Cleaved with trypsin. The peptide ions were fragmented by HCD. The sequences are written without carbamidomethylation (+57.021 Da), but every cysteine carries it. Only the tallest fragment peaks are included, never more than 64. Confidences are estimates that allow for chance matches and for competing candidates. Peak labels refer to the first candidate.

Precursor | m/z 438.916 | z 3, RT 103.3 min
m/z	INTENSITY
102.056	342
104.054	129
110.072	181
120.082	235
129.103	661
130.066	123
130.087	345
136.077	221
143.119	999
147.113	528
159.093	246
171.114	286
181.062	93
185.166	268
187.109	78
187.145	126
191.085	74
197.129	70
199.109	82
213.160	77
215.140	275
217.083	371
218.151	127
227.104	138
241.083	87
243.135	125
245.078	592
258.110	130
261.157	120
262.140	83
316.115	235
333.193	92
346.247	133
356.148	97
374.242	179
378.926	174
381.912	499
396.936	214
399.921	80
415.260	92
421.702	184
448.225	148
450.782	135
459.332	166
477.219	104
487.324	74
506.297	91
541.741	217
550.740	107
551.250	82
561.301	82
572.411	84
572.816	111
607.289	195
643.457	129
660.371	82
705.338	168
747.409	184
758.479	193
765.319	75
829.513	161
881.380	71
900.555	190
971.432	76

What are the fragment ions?
143.119  a2
129.103  y1-H2O
147.113  y1
130.087  y1-NH3
102.056  imm E
171.114  b2
316.115  internal DEA
758.479  y7
900.555  y9
459.332  y4
829.513  y8
450.782  y9²⁺
346.247  y3
258.110  internal AAD
643.457  y6
218.151  y2
572.816  y11²⁺
415.260  y8²⁺
506.297  y10-H2O²⁺
572.411  y5

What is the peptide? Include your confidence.
AVDEAADALLKAK
P(correct): 0.99

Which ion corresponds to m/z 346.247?
The identity of the m/z 346.247 peak is y3: the last 3 residues (KAK), charge 1+.

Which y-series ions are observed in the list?
y1, y2, y3, y4, y5, y6, y7, y8, y9 and y11.